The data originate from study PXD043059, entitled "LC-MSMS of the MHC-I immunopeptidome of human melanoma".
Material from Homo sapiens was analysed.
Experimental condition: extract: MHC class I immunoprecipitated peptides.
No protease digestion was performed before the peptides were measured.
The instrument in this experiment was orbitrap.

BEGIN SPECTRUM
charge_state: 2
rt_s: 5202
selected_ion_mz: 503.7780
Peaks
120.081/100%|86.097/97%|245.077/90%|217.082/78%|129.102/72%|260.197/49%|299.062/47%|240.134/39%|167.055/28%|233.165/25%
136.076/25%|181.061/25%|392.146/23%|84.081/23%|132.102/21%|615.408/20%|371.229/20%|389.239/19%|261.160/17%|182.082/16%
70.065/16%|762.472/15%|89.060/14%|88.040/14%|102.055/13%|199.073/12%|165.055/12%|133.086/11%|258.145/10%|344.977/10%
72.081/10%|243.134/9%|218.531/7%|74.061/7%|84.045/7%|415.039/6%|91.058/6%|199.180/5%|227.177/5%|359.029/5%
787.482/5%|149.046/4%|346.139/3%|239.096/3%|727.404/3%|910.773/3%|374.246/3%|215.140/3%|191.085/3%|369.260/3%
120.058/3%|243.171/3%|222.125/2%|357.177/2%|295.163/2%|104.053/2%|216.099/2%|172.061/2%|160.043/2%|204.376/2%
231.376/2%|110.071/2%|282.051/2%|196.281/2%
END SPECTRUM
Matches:
1. DEFIIEKL 98%
Chemical formula: C47H75N9O15; Calculated monoisotopic mass: 1005.5383 Da; Precursor mass error: +3.2 ppm; Intensity explained: 65%; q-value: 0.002; Protein: Deuterosome assembly protein 1 (DEUP1, Q05D60); Protein positions: 223-230; Taxon: Homo sapiens; Residues the ladder does not order: D1-E2
Peak assignments: imm. E-H2O at 84.045; imm. K-NH3 at 84.081; imm. L/I at 86.097; a1 at 88.040; imm. E at 102.055; imm. F at 120.081; y1 at 132.102; internal II-CO at 199.180; internal IE-CO at 215.140; a2 at 217.082; internal II at 227.177; internal FI-CO at 233.165; internal EK-H2O at 240.134; internal IE at 243.134; y2-NH3 at 243.171; b2 at 245.077; internal EK at 258.145; y2 at 260.197; internal FI at 261.160; y3-H2O at 371.229; internal FII at 374.246; y3 at 389.239; b3 at 392.146; y5 at 615.408; y6 at 762.472